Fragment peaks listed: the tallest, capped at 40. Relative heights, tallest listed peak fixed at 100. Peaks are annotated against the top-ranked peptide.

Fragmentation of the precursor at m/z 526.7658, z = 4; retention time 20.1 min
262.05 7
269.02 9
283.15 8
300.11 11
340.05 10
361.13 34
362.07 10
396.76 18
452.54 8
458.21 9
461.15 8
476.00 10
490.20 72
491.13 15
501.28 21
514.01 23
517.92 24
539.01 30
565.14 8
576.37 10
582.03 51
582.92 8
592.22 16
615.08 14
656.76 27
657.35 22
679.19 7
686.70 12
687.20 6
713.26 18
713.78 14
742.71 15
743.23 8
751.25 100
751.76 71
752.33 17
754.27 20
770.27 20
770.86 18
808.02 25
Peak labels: 262.05 [y2 +SR], 361.13 [y3 +V], 490.20 [y4 +E], 592.22 [y10^2], 656.76 [y11^2 +E], 713.26 [y12^2 +L], 770.27 [y13^2 +N], 565.14 [b5], 283.15 [b5^2], 679.19 [b6 +N], 396.76 [b7^2 +L], 461.15 [b8^2 +E], 686.70 [b12^2], 751.25 [b13^2 +E], 808.02 [b14^2 +I], 539.01 [b14^3], 582.03 [b15^3 +E], 362.07 [y3+i], 491.13 [y4+i]
Candidate: AHQEVNLESHVQEIEVSR 99%
Calculated monoisotopic mass: 2103.0345 Da; Share of listed intensity explained: 58%; Bond coverage: 9 of 17; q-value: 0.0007; Protein: Apolipoprotein(a) (LPA, P08519); Protein positions: 1878-1895; Measured neutral mass: 2103.034 Da; Peptide ends: one end was not made by the enzyme; Residues the ladder does not order: A1-V5, S9-Q12, S17-R18

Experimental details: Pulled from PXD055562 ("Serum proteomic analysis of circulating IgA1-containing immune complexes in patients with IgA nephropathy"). Sample source (organism): Homo sapiens. Proteins were subjected to digestion with trypsin. The instrument in this experiment was LTQ Orbitrap Velos. Fragment tolerance: 0.5 m/z.